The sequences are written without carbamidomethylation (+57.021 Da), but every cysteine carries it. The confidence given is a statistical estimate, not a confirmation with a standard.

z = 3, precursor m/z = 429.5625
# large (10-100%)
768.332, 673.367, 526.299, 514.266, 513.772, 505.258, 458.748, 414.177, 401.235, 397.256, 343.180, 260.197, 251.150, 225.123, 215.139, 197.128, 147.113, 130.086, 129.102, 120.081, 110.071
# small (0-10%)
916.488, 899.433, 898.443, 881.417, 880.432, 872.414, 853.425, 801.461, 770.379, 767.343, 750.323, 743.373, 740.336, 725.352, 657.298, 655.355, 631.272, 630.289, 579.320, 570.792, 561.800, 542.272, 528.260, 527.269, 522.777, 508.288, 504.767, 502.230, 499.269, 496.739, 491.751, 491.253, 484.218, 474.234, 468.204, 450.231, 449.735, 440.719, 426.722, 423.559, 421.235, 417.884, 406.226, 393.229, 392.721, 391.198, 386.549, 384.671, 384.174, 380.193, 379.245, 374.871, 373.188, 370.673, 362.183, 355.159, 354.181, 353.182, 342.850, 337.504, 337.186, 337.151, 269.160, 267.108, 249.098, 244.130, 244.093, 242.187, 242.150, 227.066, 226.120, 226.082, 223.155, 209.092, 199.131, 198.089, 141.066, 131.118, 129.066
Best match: ELQDKFEHLK, almost certain
Molecular formula: C58H91N15O18
Calculated monoisotopic mass: 1285.6667 Da
Intensity explained: 61%
Cleavages seen: 9 of 9
Order taken from the database: none
Peaks accounted for: 110.07 = imm H | 120.08 = imm F | 129.10 = y1-H2O | 130.09 = y1-NH3 | 147.11 = y1 | 199.13 = y3^2 | 215.14 = a2 | 223.16 = int(HL-CO) | 225.12 = b2-H2O | 242.15 = int(LQ) | 242.19 = y2-H2O | 244.09 = int(QD) | 244.13 = int(DK) | 249.10 = int(EH-H2O) | 251.15 = int(HL) | 260.20 = y2 | 267.11 = int(EH) | 337.19 = y5^2 | 353.18 = b3-H2O | 362.18 = int(EHL-H2O) | 379.25 = y3-H2O | 380.19 = int(EHL) | 386.55 = y9^3 | 391.20 = int(DKF) | 392.72 = y6-NH3^2 | 397.26 = y3 | 401.24 = y6^2 | 414.18 = int(FEH) | 423.56 = p-H2O^3 | 450.23 = y7-NH3^2 | 458.75 = y7^2 | 468.20 = b4-H2O | 508.29 = y4-H2O | 513.77 = y8-H2O^2 | 514.27 = y8-NH3^2 | 522.78 = y8^2 | 526.30 = y4 | 542.27 = int(KFEH) | 570.79 = b9^2 | 579.32 = y9^2 | 655.36 = y5-H2O | 673.37 = y5 | 743.37 = b6-H2O | 801.46 = y6 | 872.41 = b7-H2O | 916.49 = y7

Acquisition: Sample conditions: run type: standard. Fragmentation: HCD. Material: synthetic peptides.